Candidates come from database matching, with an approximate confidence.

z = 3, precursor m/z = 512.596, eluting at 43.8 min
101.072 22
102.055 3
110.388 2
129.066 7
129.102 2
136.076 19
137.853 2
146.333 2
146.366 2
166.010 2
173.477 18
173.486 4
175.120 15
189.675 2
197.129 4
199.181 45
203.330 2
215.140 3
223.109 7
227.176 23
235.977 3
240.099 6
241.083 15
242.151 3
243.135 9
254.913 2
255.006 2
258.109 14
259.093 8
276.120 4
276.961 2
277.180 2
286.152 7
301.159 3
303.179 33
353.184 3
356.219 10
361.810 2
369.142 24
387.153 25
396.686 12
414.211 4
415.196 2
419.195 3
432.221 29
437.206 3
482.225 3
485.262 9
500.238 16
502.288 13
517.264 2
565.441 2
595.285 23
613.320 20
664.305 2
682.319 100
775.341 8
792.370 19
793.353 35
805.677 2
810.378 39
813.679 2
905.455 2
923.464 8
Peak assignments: y1 at 175.12; y2 at 303.18; y3 at 432.22; y4 at 595.29; y5 at 682.32; y6 at 810.38; y7 at 923.46; y10+++ at 437.21; b2 at 227.18; b3 at 356.22; b4 at 485.26; b5 at 613.32; y2-NH3 at 286.15; y3-H2O at 414.21; y3-NH3 at 415.20; y5-H2O at 664.31; y6-H2O at 792.37; y6-NH3 at 793.35; y6-H2O++ at 396.69; y7-H2O at 905.46; y8-H2O++ at 517.26; a2 at 199.18; int IE-CO at 215.14; int EQ-H2O at 240.10; int EE-H2O at 241.08; int QI at 242.15; int IE at 243.14; int EQ at 258.11; int EE at 259.09; int EEQ-H2O at 369.14; int EEQ at 387.15; int IEEQ at 500.24; Imm-Q at 101.07; Imm-E at 102.06; Imm-Y at 136.08
Candidates, best first:
  IIEEQIQSYEQR, secure
Formula: C66H106N18O24
Cleavages seen: 10 of 11
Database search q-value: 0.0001
From protein: ATP synthase subunit alpha (atpA, Q72E02)
Protein positions: 11-22
Taxon: Nitratidesulfovibrio vulgaris
Residues the ladder does not order: none

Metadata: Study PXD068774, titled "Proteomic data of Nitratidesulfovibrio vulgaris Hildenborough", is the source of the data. Organism: Nitratidesulfovibrio vulgaris str. Hildenborough. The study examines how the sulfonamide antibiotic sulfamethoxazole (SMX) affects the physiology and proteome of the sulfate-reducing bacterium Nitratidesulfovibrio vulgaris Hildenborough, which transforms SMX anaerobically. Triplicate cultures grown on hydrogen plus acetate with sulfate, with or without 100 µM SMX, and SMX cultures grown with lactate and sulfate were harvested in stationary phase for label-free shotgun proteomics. Digest: trypsin. The spectra come from Orbitrap Fusion, and fragmentation was by HCD.